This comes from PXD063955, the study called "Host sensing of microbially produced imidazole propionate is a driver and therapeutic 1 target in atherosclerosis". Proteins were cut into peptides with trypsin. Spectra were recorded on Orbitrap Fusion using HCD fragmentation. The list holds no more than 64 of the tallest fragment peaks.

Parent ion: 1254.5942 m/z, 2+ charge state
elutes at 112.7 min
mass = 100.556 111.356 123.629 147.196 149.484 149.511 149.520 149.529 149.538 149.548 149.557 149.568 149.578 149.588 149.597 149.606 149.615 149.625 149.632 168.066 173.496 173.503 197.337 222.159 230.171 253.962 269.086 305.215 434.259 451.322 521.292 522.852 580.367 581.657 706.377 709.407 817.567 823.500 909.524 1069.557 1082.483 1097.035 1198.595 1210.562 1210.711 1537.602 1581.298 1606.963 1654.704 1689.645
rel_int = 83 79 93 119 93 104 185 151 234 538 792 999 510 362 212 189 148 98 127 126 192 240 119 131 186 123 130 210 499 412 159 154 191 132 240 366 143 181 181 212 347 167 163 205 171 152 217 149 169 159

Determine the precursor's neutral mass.
It is 2507.174 Da, since (m/z − 1.00728) × 2 gives that value.

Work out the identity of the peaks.
y1 +K[+304.2071] 451.322
y2 +E 580.367
y3 +E 709.407
y5 +SL 909.524
y6 +C[+57.0215] 1069.557
y7 +E 1198.595
b1 +[+304.2071]-E 434.259
b2 +S 521.292
b4 +GQ 706.377
b7 +C[+57.0215]TD 1082.483
intact tag 305.215

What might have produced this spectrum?
- [+304.2071]-ESGQC[+57.0215]TDIDEC[+57.0215]SLEEK[+304.2071]: firm